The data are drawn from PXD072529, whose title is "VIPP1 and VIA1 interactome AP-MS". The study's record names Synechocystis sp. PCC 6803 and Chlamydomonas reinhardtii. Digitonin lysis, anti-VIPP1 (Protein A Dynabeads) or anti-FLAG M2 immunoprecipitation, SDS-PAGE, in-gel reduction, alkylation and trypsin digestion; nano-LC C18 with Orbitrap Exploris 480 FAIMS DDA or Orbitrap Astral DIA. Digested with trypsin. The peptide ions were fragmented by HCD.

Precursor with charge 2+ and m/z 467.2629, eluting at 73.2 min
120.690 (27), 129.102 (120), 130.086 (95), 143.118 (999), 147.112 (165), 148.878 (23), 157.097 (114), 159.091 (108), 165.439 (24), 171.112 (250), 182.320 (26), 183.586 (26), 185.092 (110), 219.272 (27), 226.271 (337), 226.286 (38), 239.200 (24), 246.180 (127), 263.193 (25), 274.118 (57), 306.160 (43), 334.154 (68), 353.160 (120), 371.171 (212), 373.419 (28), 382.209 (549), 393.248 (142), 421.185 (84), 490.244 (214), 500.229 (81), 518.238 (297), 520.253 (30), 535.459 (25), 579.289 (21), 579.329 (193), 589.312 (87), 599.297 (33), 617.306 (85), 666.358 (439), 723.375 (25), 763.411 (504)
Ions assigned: 129.10 [y1-H2O]; 130.09 [y1-NH3]; 143.12 [a2]; 147.11 [y1]; 157.10 [int. PS-CO]; 159.09 [immonium W]; 171.11 [b2]; 185.09 [int. PS]; 246.18 [y2]; 274.12 [int. SW]; 306.16 [int. WF-CO]; 334.15 [int. WF]; 353.16 [int. PSW-H2O]; 371.17 [int. PSW]; 382.21 [y6(2+)]; 393.25 [y3]; 421.19 [int. SWF]; 518.24 [int. PSWF]; 520.25 [int. SWFV]; 579.33 [y4]; 617.31 [int. PSWFV]; 666.36 [y5]; 763.41 [y6]
ID: AVPSWFVK
Probability correct: 99%
Modified residues: none; Molecular formula: C47H68N10O10; Calculated mass: 932.5120 Da; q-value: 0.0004; Source protein: isoleucine--tRNA ligase (CHLRE_16g651750v5, A8J9F3); Protein positions: 434-441; Taxon: Chlamydomonas reinhardtii; Neutral mass: 932.511 Da